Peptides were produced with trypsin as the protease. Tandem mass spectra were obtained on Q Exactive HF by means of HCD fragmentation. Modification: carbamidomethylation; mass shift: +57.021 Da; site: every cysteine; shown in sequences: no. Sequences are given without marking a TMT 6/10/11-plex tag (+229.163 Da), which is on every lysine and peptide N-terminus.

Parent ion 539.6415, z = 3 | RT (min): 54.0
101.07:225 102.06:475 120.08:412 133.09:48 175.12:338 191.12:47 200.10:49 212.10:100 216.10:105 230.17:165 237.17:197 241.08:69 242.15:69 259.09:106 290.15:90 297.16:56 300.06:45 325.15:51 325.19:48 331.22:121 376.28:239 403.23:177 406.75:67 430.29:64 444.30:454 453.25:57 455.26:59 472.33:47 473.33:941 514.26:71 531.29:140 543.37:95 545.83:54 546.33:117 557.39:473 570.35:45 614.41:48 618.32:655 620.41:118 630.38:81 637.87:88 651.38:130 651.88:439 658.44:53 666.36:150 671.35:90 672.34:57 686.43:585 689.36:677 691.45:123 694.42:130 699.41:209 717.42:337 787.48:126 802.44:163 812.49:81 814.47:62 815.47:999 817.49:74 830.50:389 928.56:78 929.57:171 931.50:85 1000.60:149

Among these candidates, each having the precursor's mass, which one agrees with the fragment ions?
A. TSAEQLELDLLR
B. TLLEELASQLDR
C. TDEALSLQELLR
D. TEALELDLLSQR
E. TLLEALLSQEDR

B.

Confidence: almost certain
Peak annotations: b5 815.47, y6 689.36, y5 618.32, b4 686.43, immonium E 102.06, b3 557.39, b2 444.30, y1 175.12, immonium Q 101.07, y3 403.23, tag ion 230.17, y7 802.44, y4 531.29, a5 787.48, b1 331.22, int(EE) 259.09, int(SQ) 216.10, y2 290.15, y6-H2O 671.35, b6 928.56, y4-NH3 514.26, int(QL) 242.15, int(EE-H2O) 241.08, a4 658.44